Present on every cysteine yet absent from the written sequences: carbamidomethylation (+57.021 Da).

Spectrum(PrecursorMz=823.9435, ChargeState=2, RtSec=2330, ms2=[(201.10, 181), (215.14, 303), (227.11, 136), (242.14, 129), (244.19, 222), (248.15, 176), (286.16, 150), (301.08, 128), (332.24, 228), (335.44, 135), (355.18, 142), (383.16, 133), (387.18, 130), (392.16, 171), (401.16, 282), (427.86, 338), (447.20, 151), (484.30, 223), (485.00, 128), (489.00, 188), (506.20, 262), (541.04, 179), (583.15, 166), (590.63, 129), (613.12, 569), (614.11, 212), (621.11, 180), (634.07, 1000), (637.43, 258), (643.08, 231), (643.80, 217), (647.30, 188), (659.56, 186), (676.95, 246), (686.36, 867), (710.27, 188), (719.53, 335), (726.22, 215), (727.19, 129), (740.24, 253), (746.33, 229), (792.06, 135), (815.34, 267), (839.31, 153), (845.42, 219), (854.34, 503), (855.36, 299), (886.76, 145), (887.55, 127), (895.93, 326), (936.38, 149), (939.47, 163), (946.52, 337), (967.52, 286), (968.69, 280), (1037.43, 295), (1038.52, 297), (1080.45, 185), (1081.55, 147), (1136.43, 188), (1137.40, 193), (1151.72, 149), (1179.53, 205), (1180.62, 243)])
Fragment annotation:
332.24: y_3
447.20: y_4
647.30: y_6
746.33: y_7
845.42: y_8
946.52: y_9
215.14: b_2
286.16: b_3
401.16: b_4
383.16: b_4-H2O
Likeliest peptide: TLADNWTVVTVDGKK
How sure: 0.90
Mass error: +3.0 ppm
Bond coverage: 9 of 14
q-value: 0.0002
Organism: Bacillus subtilis
Precursor neutral mass: 1645.872 Da

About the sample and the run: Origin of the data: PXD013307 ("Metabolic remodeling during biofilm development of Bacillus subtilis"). The biological material was derived from Bacillus subtilis subsp. subtilis NCIB 3610 = ATCC 6051 = DSM 10. Time-resolved study of metabolic remodeling during pellicle biofilm development in Bacillus subtilis, combining metabolomics, transcriptomics and proteomics. Biofilm cells were sampled at time points from 8 to 32 hours of growth; these runs are proteomic analyses of late biofilm time points. Cell pellets lysed in 6 M guanidine HCl with heating, methanol precipitation, reduction/alkylation (TCEP/CAA) in urea, overnight trypsin digestion, Strata-X desalting; peptides analysed by nanoLC-MS/MS on Orbitrap instruments. Experimental condition: strain: NCIB 3610; material: pellicle biofilm cells; time: 32 h. Proteins were proteolysed with trypsin. The data were collected using HCD fragmentation. Fragment tolerance: 0.5 m/z.